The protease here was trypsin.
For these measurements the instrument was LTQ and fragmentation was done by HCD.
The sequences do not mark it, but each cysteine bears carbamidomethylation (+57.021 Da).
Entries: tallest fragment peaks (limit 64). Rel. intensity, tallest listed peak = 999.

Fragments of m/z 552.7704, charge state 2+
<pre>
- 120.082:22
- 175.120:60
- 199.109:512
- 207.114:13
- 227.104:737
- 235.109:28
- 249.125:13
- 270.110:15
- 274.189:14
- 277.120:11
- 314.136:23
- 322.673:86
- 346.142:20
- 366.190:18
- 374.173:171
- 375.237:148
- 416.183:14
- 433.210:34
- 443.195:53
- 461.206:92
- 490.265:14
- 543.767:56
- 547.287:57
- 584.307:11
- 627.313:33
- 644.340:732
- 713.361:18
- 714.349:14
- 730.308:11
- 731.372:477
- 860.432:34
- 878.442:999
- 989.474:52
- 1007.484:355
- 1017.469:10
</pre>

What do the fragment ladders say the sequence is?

For the precursor at m/z 552.7704 in charge state 2+, the neutral mass is 1103.526 Da.

The y series is read from the C-terminus and starts from water plus a proton (19.018):
y1 175.120: +156.102 = R
y2 274.189: +99.069 = V
y3 375.237: +101.048 = T
y4 490.265: +115.028 = D
y5 547.287: +57.022 = G
y6 644.340: +97.053 = P
y7 731.372: +87.032 = S
y8 878.442: +147.070 = F
y9 1007.484: +129.042 = E
Last y -> MH+ (whole peptide): 97.05 = P

The b ions, taken from the N-terminus, build up from a proton (1.007):
b2 227.104: +226.097 = possibly E + P (order not shown)
b3 374.173: +147.069 = F
b4 461.206: +87.033 = S
b 730.308: +269.102 = an unresolved gap
Last b -> MH+ - H2O (whole peptide): 356.21 = an unresolved gap

The matched sequence, PEFSPGDTVR, has a theoretical mass of 1103.525 Da.

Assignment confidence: 0.99
What each peak is: y_8 (878.44), b_2 (227.10), y_6 (644.34), a_2 (199.11), y_7 (731.37), y_9 (1007.48), b_3 (374.17), y_3 (375.24), b_4 (461.21), y_6++ (322.67), y_1 (175.12), y_5 (547.29), prec-H2O++ (543.77), b_4-H2O (443.20), y_9-H2O (989.47), y_8-H2O (860.43), a_4 (433.21), y_6-NH3 (627.31), int. FS (235.11), F immonium (120.08), y_7-H2O (713.36), y_7++ (366.19), int. PGD (270.11), y_2 (274.19), y_4 (490.27), y_7-NH3 (714.35), int. EF-CO (249.13), int. FS-CO (207.11), b_7 (730.31), int. EF (277.12)